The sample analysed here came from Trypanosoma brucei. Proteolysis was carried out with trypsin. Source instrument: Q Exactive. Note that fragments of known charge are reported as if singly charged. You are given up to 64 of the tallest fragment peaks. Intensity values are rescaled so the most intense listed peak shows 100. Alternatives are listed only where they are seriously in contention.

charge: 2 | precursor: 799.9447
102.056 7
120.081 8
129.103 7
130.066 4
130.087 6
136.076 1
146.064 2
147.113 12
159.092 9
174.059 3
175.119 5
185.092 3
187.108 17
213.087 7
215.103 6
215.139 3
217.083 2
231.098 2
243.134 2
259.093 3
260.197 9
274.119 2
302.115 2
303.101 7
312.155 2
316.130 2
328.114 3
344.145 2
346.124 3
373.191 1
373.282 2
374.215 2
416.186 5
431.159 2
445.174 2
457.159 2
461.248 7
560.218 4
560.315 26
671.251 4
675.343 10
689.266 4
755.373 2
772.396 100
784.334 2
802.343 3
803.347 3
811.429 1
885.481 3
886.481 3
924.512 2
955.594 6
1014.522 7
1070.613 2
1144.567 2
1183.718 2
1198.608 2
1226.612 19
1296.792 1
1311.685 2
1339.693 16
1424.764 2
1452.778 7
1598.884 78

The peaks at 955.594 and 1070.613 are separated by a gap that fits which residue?
Gap of 115.019 observed, consistent with residue mass 115.027 for aspartate (D).

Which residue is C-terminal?
The residue is lysine (K).

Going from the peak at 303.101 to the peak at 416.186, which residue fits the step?
The spacing of 113.085 matches leucine or isoleucine (L/I), whose residue mass is 113.084.

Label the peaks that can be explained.
y1+ (147.113); y2+ (260.197); y3+ (373.282); y8+ (955.594); y9+ (1070.613); y11+ (1296.792); b1+ (174.059); b2+ (303.101); b3+ (416.186); b10+ (1226.612); b11+ (1339.693); b12+ (1452.778); y1-H2O+ (129.103); y1-NH3+ (130.087); a1+ (146.064); a10+ (1198.608); precursor+ (1598.884); E immonium (102.056)

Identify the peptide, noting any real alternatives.
(ac)-MEIIDRPLSEIIK
Posterior probability: 99%

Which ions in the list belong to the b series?
b1, b2, b3, b10, b11 and b12.